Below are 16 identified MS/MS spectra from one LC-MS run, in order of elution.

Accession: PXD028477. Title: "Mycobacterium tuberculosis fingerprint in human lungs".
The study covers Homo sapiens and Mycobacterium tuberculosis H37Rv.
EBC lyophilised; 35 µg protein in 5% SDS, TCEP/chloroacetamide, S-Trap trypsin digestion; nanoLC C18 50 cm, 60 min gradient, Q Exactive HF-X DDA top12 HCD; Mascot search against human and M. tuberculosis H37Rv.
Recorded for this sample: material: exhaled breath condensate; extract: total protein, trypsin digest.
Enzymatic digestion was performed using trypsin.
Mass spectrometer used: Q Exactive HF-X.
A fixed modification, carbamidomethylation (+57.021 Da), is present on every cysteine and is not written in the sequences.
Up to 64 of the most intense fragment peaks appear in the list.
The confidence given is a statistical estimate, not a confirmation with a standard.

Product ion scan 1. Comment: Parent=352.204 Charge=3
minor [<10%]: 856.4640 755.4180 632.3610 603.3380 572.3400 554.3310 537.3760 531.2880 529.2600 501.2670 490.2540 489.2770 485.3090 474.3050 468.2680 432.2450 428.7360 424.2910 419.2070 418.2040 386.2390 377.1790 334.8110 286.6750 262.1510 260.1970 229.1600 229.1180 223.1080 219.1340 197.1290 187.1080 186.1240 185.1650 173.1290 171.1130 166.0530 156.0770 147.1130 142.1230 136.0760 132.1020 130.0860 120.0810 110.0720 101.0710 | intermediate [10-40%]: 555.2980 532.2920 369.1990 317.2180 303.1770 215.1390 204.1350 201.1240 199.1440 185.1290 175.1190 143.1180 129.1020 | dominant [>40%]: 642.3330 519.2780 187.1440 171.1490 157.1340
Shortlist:
#1 VVTISSVGHR, probability 99%
Modified residues: none
Backbone bonds with an ion: 7 of 9
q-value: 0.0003
Source protein: Probable oxidoreductase (Rv0068, O53613)
Residues: 145-154
Residues the ladder does not order: G8-H9
Identified fragments: 175.1190 (y1); 369.1990 (y3); 468.2680 (y4); 555.2980 (y5); 642.3330 (y6); 755.4180 (y7); 856.4640 (y8); 428.7360 (y8(2+)); 199.1440 (b2); 171.1490 (a2); 110.0720 (H immonium)

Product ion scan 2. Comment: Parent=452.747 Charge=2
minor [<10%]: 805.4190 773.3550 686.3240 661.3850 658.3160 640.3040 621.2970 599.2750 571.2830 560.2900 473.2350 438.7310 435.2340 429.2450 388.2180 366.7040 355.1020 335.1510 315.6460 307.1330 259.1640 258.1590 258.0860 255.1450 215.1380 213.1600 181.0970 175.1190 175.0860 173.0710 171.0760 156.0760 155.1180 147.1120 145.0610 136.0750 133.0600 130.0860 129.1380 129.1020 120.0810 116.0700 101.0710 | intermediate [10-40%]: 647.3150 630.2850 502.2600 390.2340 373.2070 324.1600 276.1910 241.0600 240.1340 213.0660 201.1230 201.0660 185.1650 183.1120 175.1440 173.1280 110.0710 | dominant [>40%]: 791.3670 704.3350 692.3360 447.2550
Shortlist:
#1 VIAGEYPR, probability 99%
Modified residues: none
Backbone bonds with an ion: 5 of 7
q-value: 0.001
Source protein: Conserved protein (Rv1977, O53978)
Residues: 272-279
Residues the ladder does not order: G4-E5, Y6-P7
Identified fragments: 175.1190 (y1); 435.2340 (y3); 621.2970 (y5); 692.3360 (y6); 805.4190 (y7); 213.1600 (b2); 255.1450 (y2-NH3); 185.1650 (a2); 136.0750 (Y immonium)

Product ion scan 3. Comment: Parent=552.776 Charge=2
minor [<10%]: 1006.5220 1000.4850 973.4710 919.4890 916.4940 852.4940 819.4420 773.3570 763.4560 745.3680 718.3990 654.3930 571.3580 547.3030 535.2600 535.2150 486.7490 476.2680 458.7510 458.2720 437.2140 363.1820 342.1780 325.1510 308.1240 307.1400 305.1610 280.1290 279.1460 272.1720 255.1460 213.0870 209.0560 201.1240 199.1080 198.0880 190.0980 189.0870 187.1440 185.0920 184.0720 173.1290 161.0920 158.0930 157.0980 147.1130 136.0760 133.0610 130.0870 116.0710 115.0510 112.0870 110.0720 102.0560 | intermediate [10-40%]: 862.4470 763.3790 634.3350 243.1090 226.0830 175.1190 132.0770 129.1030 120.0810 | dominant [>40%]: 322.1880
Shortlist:
#1 NQVESAIGMR, probability 99%
Modified residues: none
Backbone bonds with an ion: 7 of 9
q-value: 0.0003
Source protein: ATP synthase subunit a (atpB, P9WPV7)
Residues: 73-82
Residues the ladder does not order: N1-Q2, G8-M9
Identified fragments: 175.1190 (y1); 363.1820 (y3); 476.2680 (y4); 547.3030 (y5); 634.3350 (y6); 763.3790 (y7); 862.4470 (y8); 243.1090 (b2); 342.1780 (b3); 158.0930 (y1-NH3); 745.3680 (y7-H2O); 973.4710 (y9-NH3); 486.7490 (y9-H2O(2+)); 226.0830 (b2-NH3); 325.1510 (b3-NH3); 102.0560 (E immonium); 112.0870 (R-NH3 immonium)

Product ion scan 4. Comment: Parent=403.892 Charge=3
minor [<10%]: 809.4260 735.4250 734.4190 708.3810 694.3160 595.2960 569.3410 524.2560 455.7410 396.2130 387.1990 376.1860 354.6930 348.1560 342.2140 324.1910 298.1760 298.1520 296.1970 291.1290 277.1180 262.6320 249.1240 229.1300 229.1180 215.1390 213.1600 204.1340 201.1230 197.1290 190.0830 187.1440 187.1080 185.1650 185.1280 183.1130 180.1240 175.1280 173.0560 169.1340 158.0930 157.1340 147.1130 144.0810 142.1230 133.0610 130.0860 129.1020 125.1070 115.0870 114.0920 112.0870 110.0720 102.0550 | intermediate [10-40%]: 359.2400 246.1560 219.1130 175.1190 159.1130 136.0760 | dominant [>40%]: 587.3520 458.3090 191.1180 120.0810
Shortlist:
#1 SVLTTLAHPDR, probability 90%
Modified residues: none
Backbone bonds with an ion: 8 of 10
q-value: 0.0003
Source protein: UDP-N-acetylmuramoyl-L-alanyl-D-glutamate--2,6-diaminopimelate ligase (murE, P9WJL3)
Residues: 402-412
Residues the ladder does not order: S1-V2, P9-D10
Identified fragments: 175.1190 (y1); 387.1990 (y3); 524.2560 (y4); 262.6320 (y4(2+)); 595.2960 (y5); 298.1520 (y5(2+)); 708.3810 (y6); 354.6930 (y6(2+)); 809.4260 (y7); 455.7410 (y8(2+)); 187.1080 (b2); 158.0930 (y1-NH3); 396.2130 (y7-H2O(2+)); 159.1130 (a2); 110.0720 (H immonium); 112.0870 (R-NH3 immonium)
Likely co-fragmented peptide: AFEVIAR, 2+, precursor 403.23. Ions: 219.1130 (b2); 246.1560 (y2); 348.1560 (b3); 359.2400 (y3); 458.3090 (y4); 587.3520 (y5); 734.4190 (y6)

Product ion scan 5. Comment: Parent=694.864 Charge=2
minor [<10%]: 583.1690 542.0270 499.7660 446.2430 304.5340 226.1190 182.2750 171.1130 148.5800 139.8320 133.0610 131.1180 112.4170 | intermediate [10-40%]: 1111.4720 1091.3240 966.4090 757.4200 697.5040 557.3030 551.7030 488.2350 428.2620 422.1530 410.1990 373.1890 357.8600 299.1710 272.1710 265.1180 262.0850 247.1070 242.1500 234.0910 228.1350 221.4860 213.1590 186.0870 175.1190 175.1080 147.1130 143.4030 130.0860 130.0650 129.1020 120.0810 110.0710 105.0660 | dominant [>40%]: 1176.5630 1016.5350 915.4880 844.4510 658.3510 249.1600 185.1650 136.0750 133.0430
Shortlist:
#1 VLCTASVTEGVPR, probability 99%
Modified residues: only the fixed ones
Backbone bonds with an ion: 10 of 12
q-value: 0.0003
Source protein: Ribonuclease PH (rph, P9WGZ7)
Residues: 39-51
Residues the ladder does not order: V1-L2, G10-V11
Identified fragments: 175.1190 (y1); 272.1710 (y2); 428.2620 (y4); 557.3030 (y5); 658.3510 (y6); 757.4200 (y7); 844.4510 (y8); 915.4880 (y9); 1016.5350 (y10); 1176.5630 (y11); 213.1590 (b2); 373.1890 (b3); 499.7660 (y10-H2O(2+)); 185.1650 (a2); 234.0910 (int(CT-CO)); 262.0850 (int(CT)); 133.0430 (C(cam) immonium)

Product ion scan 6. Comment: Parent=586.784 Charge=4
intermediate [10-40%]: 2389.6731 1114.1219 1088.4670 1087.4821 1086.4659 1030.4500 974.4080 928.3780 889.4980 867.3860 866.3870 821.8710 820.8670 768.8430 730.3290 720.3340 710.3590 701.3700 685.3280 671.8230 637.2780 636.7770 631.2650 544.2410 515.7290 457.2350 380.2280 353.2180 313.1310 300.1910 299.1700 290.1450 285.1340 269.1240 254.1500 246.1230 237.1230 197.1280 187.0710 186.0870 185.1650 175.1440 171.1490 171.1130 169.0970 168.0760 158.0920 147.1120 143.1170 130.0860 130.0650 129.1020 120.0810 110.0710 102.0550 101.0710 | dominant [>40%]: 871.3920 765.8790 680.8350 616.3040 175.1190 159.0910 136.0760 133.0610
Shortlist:
#1 ERPASSGEGLELRPFSPDEDR, probability 90%
Modified residues: none
Backbone bonds with an ion: 8 of 20
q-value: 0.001
Source protein: GCN5-related N-acetyltransferase (Rv0730, I6XW38)
Residues: 105-125
Residues the ladder does not order: E1-G7, L12-S16, P17-E19
Identified fragments: 175.1190 (y1); 290.1450 (y2); 631.2650 (y5); 616.3040 (y10(2+)); 680.8350 (y11(2+)); 765.8790 (y13(2+)); 685.3280 (b7); 871.3920 (b9); 158.0920 (y1-NH3); 671.8230 (y11-H2O(2+)); 269.1240 (b2-NH3); 102.0550 (a1); 544.2410 (int(PFSPD)); 120.0810 (F immonium)

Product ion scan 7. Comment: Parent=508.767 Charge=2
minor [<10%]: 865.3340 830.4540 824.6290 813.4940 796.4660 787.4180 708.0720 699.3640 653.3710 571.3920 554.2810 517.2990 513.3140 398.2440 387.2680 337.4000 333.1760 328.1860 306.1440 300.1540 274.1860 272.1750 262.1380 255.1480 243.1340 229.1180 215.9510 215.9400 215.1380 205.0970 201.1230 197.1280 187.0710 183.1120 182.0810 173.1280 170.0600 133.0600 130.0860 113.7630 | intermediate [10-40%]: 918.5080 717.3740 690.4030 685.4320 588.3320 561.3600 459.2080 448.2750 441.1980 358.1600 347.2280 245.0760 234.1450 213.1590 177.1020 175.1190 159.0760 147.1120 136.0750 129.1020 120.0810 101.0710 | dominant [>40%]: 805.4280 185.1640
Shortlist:
#1 DALEAALADK, probability 90%
Modified residues: none
Backbone bonds with an ion: 7 of 9
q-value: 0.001
Source protein: Adenylosuccinate lyase (purB, I6XWA1)
Residues: 426-435
Residues the ladder does not order: D1-A2, A6-L7
Identified fragments: 147.1120 (y1); 262.1380 (y2); 333.1760 (y3); 517.2990 (y5); 588.3320 (y6); 717.3740 (y7); 830.4540 (y8); 187.0710 (b2); 300.1540 (b3); 129.1020 (y1-H2O); 130.0860 (y1-NH3); 699.3640 (y7-H2O); 159.0760 (a2)
Likely co-fragmented peptide: VLDELTLSK, 2+, precursor 509.29. Ions: 213.1590 (b2); 234.1450 (y2); 328.1860 (b3); 347.2280 (y3); 448.2750 (y4); 561.3600 (y5); 690.4030 (y6); 805.4280 (y7); 918.5080 (y8)

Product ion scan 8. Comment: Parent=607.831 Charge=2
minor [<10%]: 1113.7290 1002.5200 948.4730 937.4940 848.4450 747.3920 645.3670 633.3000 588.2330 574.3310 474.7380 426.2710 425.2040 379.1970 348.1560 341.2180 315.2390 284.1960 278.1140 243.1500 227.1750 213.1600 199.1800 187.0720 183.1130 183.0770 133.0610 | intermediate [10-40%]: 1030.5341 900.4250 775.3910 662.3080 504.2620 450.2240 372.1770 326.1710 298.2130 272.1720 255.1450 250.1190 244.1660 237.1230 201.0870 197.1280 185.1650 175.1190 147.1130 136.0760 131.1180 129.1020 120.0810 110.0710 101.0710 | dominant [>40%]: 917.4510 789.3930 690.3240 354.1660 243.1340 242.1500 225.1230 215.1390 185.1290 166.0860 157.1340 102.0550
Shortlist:
#1 ALLQVGETMPR, probability 99%
Modified residues: none
Backbone bonds with an ion: 8 of 10
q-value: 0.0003
Source protein: Monoacylglycerol lipase (Rv0183, O07427)
Residues: 199-209
Residues the ladder does not order: A1-L2, T8-M9
Identified fragments: 175.1190 (y1); 272.1720 (y2); 504.2620 (y4); 633.3000 (y5); 690.3240 (y6); 789.3930 (y7); 917.4510 (y8); 1030.5341 (y9); 185.1290 (b2); 298.2130 (b3); 426.2710 (b4); 255.1450 (y2-NH3); 900.4250 (y8-NH3); 450.2240 (y8-H2O(2+)); 157.1340 (a2); 341.2180 (int(LQV)); 101.0710 (Q immonium); 102.0550 (E immonium)

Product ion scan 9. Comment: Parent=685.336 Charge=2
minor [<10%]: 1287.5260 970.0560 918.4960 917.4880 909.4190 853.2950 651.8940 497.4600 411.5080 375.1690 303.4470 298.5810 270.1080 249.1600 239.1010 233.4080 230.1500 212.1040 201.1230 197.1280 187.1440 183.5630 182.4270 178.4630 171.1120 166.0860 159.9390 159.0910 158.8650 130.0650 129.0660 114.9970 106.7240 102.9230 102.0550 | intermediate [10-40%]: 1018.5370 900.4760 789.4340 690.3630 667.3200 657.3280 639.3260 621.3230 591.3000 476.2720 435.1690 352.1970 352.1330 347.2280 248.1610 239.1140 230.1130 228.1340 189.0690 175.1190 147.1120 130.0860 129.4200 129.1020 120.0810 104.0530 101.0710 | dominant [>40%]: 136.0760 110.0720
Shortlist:
#1 MGYTQVVDEVTK, probability 99%
Modified residues: none
Backbone bonds with an ion: 10 of 11
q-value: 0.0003
Source protein: Putative coenzyme F420-dependent oxidoreductase Rv3520c (Rv3520c, O53565)
Residues: 273-284
Residues the ladder does not order: M1-G2
Identified fragments: 147.1120 (y1); 248.1610 (y2); 347.2280 (y3); 476.2720 (y4); 591.3000 (y5); 690.3630 (y6); 789.4340 (y7); 917.4880 (y8); 1018.5370 (y9); 189.0690 (b2); 352.1330 (b3); 129.1020 (y1-H2O); 130.0860 (y1-NH3); 230.1500 (y2-H2O); 900.4760 (y8-NH3); 435.1690 (b4-H2O); 201.1230 (int(VT)); 212.1040 (int(TQ-H2O)); 228.1340 (int(QV)); 230.1130 (int(TQ)); 101.0710 (Q immonium); 102.0550 (E immonium); 104.0530 (M immonium); 136.0760 (Y immonium); 918.4960 (y8 isotope)

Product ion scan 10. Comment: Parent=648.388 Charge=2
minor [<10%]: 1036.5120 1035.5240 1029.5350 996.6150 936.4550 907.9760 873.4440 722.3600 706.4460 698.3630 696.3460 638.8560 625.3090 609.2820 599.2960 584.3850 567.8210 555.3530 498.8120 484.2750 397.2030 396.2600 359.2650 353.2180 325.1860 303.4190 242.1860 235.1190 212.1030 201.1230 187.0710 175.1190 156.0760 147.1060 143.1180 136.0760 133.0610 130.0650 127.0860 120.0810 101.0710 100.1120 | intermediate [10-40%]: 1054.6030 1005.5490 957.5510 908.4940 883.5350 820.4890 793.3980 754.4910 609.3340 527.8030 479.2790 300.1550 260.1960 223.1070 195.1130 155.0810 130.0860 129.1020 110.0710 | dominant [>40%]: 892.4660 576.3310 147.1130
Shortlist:
#1 DALIEGLALKPR, probability 90%
Modified residues: none
Backbone bonds with an ion: 7 of 11
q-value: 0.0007
Source protein: Glutamate--tRNA ligase (gltX, P9WFV9)
Residues: 434-445
Residues the ladder does not order: D1-A2, A8-P11
Identified fragments: 175.1190 (y1); 584.3850 (y5); 754.4910 (y7); 883.5350 (y8); 996.6150 (y9); 498.8120 (y9(2+)); 555.3530 (y10(2+)); 187.0710 (b2); 300.1550 (b3); 599.2960 (b6)

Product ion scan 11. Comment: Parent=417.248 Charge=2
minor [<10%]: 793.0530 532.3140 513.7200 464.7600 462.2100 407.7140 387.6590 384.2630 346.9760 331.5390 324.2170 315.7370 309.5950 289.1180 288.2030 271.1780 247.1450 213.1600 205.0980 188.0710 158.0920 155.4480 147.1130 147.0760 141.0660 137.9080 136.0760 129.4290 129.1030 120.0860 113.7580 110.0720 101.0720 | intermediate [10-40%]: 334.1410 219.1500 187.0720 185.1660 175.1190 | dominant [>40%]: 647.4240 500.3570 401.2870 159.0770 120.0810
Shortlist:
#1 DAFVLIR, probability 99%
Modified residues: none
Backbone bonds with an ion: 5 of 6
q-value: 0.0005
Source protein: Conserved protein (Rv3169, O53319)
Residues: 61-67
Residues the ladder does not order: D1-A2
Identified fragments: 175.1190 (y1); 288.2030 (y2); 401.2870 (y3); 500.3570 (y4); 647.4240 (y5); 324.2170 (y5(2+)); 187.0720 (b2); 334.1410 (b3); 158.0920 (y1-NH3); 271.1780 (y2-NH3); 384.2630 (y3-NH3); 159.0770 (a2); 185.1660 (int(VL-CO)); 213.1600 (int(VL)); 219.1500 (int(FV-CO)); 247.1450 (int(FV)); 120.0810 (F immonium)

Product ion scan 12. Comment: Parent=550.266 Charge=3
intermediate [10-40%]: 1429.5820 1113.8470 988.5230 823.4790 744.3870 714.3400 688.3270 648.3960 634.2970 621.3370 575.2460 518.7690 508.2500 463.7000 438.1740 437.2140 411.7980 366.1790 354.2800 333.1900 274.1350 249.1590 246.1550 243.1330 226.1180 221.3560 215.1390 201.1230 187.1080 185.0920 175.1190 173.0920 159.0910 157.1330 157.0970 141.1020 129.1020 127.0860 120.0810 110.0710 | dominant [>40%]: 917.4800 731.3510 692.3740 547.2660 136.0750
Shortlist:
#1 APYENLMVPSPSMGR, probability 90%
Modified residues: none
Backbone bonds with an ion: 6 of 14
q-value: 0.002
Source protein: MPT51/MPB51 antigen (mpt51, P9WQN7)
Residues: 34-48
Residues the ladder does not order: A1-N5, M7-V8, P11-G14
Identified fragments: 175.1190 (y1); 547.2660 (y5); 274.1350 (y5(2+)); 634.2970 (y6); 731.3510 (y7); 366.1790 (y7(2+)); 575.2460 (b5); 688.3270 (b6); 141.1020 (a2); 136.0750 (Y immonium)

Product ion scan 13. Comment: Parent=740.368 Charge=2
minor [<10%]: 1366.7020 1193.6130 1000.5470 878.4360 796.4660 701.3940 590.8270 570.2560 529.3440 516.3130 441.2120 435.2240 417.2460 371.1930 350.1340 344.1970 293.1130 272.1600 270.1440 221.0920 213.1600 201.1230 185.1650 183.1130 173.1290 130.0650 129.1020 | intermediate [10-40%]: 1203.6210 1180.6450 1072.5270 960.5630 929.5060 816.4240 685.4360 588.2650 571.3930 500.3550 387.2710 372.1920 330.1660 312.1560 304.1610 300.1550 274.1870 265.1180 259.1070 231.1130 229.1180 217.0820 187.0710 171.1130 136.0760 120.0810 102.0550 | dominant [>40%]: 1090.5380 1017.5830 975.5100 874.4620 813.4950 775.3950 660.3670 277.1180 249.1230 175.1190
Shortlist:
#1 EFLDTVDGSVIER, probability 99%
Modified residues: none
Backbone bonds with an ion: 10 of 12
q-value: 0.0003
Source protein: Probable acyl-CoA dehydrogenase FadE10 (fadE10, P9WQF7)
Residues: 66-78
Residues the ladder does not order: E1-F2, G8-S9
Identified fragments: 175.1190 (y1); 304.1610 (y2); 417.2460 (y3); 516.3130 (y4); 660.3670 (y6); 775.3950 (y7); 874.4620 (y8); 975.5100 (y9); 1090.5380 (y10); 1203.6210 (y11); 277.1180 (b2); 1072.5270 (y10-H2O); 259.1070 (b2-H2O); 372.1920 (b3-H2O); 588.2650 (b5-H2O); 102.0550 (a1); 249.1230 (a2); 173.1290 (int(TV-CO)); 183.1130 (int(TV-H2O)); 185.1650 (int(VI-CO)); 201.1230 (int(TV)); 213.1600 (int(VI)); 217.0820 (int(DT)); 229.1180 (int(LD)); 312.1560 (int(LDT-H2O)); 330.1660 (int(LDT)); 120.0810 (F immonium)
Likely co-fragmented peptide: LGEYGFQNALIVR, 2+, precursor 740.40. Ions: 171.1130 (b2); 274.1870 (y2); 300.1550 (b3); 387.2710 (y3); 500.3550 (y4); 571.3930 (y5); 685.4360 (y6); 813.4950 (y7); 960.5630 (y8); 1017.5830 (y9); 1180.6450 (y10); 1366.7020 (y12)

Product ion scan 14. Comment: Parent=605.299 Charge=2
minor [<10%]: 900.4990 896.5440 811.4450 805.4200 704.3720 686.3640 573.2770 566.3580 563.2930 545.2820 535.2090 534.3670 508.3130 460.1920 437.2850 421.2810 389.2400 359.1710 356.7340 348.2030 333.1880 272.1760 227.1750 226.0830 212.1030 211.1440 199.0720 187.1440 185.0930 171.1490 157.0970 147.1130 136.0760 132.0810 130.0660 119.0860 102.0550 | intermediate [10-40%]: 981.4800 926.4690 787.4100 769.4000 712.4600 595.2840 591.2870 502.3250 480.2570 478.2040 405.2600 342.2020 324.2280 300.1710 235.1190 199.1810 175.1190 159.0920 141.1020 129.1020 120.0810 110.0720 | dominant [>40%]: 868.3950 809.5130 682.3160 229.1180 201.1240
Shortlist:
#1 DILWSDFSAR, probability 99%
Modified residues: none
Backbone bonds with an ion: 7 of 9
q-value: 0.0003
Source protein: Long-chain-fatty-acid--AMP ligase FadD32 (fadD32, O53580)
Residues: 61-70
Residues the ladder does not order: D1-I2, S8-A9
Identified fragments: 175.1190 (y1); 333.1880 (y3); 480.2570 (y4); 595.2840 (y5); 682.3160 (y6); 868.3950 (y7); 981.4800 (y8); 229.1180 (b2); 342.2020 (b3); 201.1240 (a2); 199.1810 (int(IL-CO)); 227.1750 (int(IL)); 272.1760 (int(LW-CO)); 300.1710 (int(LW)); 120.0810 (F immonium); 159.0920 (W immonium)
Likely co-fragmented peptide: ENPHILTLSPPILLEK, 3+, precursor 605.35. Ions: 147.1130 (y1); 389.2400 (y3); 478.2040 (b4); 502.3250 (y4); 591.2870 (b5); 704.3720 (b6); 712.4600 (y6); 805.4200 (b7); 809.5130 (y7); 896.5440 (y8)

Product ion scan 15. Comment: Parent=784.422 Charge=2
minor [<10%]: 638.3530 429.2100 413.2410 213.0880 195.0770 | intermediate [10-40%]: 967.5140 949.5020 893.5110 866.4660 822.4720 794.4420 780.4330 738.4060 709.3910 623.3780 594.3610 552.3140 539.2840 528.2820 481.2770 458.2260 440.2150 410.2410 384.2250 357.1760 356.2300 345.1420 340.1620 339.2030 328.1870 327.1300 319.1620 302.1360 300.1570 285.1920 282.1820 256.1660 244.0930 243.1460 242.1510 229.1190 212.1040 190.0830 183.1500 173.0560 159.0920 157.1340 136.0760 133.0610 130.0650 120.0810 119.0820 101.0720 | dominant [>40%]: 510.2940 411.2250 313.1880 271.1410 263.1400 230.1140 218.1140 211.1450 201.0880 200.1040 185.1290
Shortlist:
#1 IAAGAPIAEVLDQTQA, probability 99%
Modified residues: none
Backbone bonds with an ion: 10 of 15
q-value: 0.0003
Source protein: Ferredoxin reductase (Rv0688, P95034)
Residues: 391-406
Residues the ladder does not order: I1-A2, A8-E9, L11-Q13, Q15-A16
Identified fragments: 218.1140 (y2); 319.1620 (y3); 185.1290 (b2); 256.1660 (b3); 313.1880 (b4); 384.2250 (b5); 481.2770 (b6); 594.3610 (b7); 794.4420 (b9); 893.5110 (b10); 200.1040 (y2-H2O); 201.0880 (y2-NH3); 302.1360 (y3-NH3); 429.2100 (y4-H2O); 157.1340 (a2); 285.1920 (a4); 356.2300 (a5); 271.1410 (int(AAGA)); 282.1820 (int(API)); 300.1570 (int(AEV)); 327.1300 (int(DQT-H2O)); 328.1870 (int(VLD)); 339.2030 (int(GAPI)); 345.1420 (int(DQT)); 357.1760 (int(LDQ)); 411.2250 (int(PIAE)); 413.2410 (int(IAEV)); 458.2260 (int(LDQT)); 510.2940 (int(PIAEV)); 623.3780 (int(PIAEVL)); 101.0720 (Q immonium)

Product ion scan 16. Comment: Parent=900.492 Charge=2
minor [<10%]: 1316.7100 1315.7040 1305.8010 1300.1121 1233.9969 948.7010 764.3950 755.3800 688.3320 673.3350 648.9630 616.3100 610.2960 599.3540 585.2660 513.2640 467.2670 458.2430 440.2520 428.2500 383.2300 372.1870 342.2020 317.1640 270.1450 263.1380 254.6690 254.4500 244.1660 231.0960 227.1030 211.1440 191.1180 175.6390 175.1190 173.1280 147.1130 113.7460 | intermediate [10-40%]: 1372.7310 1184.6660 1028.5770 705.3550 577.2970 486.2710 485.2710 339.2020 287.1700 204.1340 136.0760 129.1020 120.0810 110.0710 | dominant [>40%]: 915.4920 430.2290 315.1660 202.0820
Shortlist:
#1 SNLIGMGVIPLQFPEGK, probability 99%
Modified residues: none
Backbone bonds with an ion: 13 of 16
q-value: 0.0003
Source protein: Aconitate hydratase A (acn, O53166)
Residues: 851-867
Residues the ladder does not order: S1-N2, P10-L11, P14-E15
Identified fragments: 147.1130 (y1); 204.1340 (y2); 430.2290 (y4); 577.2970 (y5); 705.3550 (y6); 915.4920 (y8); 1028.5770 (y9); 1184.6660 (y11); 1315.7040 (y12); 1372.7310 (y13); 202.0820 (b2); 315.1660 (b3); 428.2500 (b4); 485.2710 (b5); 616.3100 (b6); 673.3350 (b7); 129.1020 (y1-H2O); 688.3320 (y6-NH3); 755.3800 (b8-NH3); 287.1700 (a3); 211.1440 (int(IP)); 227.1030 (int(PE)); 339.2020 (int(PLQ)); 486.2710 (int(PLQF)); 120.0810 (F immonium); 1316.7100 (y12 isotope)